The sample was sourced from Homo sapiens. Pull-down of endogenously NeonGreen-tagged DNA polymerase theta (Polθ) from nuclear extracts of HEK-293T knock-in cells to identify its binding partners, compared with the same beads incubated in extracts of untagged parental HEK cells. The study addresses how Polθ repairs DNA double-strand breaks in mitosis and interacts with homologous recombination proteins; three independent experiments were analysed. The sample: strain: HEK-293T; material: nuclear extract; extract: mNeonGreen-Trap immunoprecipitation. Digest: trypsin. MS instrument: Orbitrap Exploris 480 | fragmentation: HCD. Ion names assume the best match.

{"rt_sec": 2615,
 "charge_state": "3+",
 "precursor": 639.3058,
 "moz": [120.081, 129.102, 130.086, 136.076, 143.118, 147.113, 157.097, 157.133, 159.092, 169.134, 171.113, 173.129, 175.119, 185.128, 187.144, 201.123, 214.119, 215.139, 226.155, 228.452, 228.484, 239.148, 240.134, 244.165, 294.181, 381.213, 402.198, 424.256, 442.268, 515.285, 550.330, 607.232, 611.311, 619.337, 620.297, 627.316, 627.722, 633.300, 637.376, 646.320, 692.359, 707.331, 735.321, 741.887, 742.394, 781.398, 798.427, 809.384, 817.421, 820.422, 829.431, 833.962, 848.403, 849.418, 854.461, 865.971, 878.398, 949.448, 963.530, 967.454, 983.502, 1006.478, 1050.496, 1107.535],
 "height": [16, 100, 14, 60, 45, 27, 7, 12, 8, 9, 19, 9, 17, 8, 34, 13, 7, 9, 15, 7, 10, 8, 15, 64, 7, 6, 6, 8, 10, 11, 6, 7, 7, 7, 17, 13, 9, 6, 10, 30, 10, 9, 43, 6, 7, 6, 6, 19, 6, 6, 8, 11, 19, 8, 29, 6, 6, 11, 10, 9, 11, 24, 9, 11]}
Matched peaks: -
Suggested sequence: no peptide assigned
Measured neutral mass: 1914.896 Da